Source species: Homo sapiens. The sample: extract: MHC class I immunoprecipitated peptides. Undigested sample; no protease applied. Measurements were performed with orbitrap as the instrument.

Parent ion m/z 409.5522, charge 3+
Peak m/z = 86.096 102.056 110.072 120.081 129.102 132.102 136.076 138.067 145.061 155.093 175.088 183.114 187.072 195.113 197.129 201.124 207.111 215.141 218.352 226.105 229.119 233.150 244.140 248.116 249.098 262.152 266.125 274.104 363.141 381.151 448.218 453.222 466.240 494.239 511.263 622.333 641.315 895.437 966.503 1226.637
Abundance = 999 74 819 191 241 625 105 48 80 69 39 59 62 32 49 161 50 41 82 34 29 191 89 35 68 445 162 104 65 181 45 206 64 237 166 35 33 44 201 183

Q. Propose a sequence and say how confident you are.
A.
#1 HQDLKSGEVTL (very strong, 99%)

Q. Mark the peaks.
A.
86.096,immonium L/I
102.056,immonium E
110.072,immonium H
132.102,y1
145.061,int(SG)
183.114,int(VT-H2O)
187.072,int(GE)
201.124,int(VT)
215.141,y2-H2O
229.119,int(DL)
233.150,y2
248.116,b2-H2O
249.098,b2-NH3
266.125,b2
274.104,int(SGE)
363.141,b3-H2O
381.151,b3
448.218,b8 2+
466.240,a4
494.239,b4
622.333,b5
895.437,b8
1226.637,precursor